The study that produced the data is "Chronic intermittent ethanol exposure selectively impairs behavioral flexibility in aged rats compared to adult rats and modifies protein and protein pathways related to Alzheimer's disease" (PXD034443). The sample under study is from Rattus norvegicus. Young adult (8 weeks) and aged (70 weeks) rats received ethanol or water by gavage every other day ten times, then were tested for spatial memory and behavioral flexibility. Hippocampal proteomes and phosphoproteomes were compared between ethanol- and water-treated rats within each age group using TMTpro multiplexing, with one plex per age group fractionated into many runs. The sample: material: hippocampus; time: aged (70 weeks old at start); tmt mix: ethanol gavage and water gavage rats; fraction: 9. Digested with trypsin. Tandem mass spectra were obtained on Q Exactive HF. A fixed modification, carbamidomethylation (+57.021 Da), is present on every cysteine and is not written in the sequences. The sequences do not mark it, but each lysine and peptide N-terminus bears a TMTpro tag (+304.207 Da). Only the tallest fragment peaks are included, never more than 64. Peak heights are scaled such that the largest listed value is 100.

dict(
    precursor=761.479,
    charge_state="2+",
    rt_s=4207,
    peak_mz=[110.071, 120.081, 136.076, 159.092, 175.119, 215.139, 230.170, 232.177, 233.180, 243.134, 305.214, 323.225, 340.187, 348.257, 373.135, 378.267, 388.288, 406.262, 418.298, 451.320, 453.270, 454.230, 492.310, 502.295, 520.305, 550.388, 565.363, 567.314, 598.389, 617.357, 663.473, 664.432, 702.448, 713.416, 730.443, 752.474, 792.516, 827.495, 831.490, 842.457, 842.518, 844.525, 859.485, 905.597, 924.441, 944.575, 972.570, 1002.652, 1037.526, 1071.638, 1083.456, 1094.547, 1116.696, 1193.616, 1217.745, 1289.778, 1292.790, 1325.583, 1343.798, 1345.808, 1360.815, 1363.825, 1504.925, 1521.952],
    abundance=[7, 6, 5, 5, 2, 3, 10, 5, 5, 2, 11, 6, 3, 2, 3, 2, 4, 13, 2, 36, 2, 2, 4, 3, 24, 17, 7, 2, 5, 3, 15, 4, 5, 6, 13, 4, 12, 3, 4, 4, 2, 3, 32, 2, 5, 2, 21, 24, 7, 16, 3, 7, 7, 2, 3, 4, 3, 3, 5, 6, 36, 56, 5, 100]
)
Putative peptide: TNPLEIVK
Match probability: 0.99
Modifications: only the fixed ones
Explained intensity: 63%
Bond coverage: 7 of 7
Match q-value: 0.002
Neutral mass: 1520.943 Da
Stretches of unproven order: none
Fragment matches:
215.139	int LE-28
243.134	int LE
305.214	tag ion
340.187	int PLE
378.267	a1
406.262	b1
451.320	y1
453.270	int PLEI
454.230	int NPLE
492.310	a2
502.295	b2-18
520.305	b2
550.388	y2
617.357	b3
663.473	y3
702.448	a4
713.416	b4-17
730.443	b4
752.474	precursor-18^2+
792.516	y4
831.490	a5
842.457	b5-17
859.485	b5
905.597	y5
944.575	a6
972.570	b6
1002.652	y6
1071.638	b7
1116.696	y7
1521.952	precursor